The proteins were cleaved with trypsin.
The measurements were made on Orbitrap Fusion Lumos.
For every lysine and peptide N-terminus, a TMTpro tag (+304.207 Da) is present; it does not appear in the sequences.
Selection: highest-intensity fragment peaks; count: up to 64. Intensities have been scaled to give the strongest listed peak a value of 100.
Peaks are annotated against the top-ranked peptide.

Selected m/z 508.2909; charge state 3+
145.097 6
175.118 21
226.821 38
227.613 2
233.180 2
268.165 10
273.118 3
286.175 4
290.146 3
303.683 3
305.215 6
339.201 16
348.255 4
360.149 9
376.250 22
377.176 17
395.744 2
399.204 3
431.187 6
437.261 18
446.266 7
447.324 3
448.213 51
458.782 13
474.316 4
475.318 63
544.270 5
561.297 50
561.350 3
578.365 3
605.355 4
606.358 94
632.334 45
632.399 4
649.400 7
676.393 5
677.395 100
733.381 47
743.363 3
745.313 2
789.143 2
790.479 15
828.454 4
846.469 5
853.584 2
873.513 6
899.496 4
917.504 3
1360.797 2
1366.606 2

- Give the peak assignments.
  175.118: y1+ +R, 290.146: y2+ +D, 377.176: y3+ +S, 448.213: y4+ +A, 561.297: y5+ +L, 632.334: y6+ +A, 733.381: y7+ +T, 846.469: y8+ +L, 917.504: y9+ +A, 376.250: b1+ +A, 475.318: b2+ +V, 606.358: b3+ +M, 677.395: b4+ +A, 790.479: b5+ +L, 273.118: y2-NH3+, 360.149: y3-NH3+, 431.187: y4-NH3+, 544.270: y5-NH3+, 828.454: y8-H2O+, 899.496: y9-H2O+, 873.513: b6-H2O+, 348.255: a1+, 447.324: a2+, 578.365: a3+, 649.400: a4+, 268.165: internal ALT-H2O, 286.175: internal ALT, 305.215: whole tag

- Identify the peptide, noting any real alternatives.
  AVMALTALASDR, 99%

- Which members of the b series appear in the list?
  b1, b2, b3, b4 and b5.

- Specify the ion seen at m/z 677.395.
  At m/z 677.395 the ion is b4+, which denotes the first 4 residues (AVMA), charge 1+.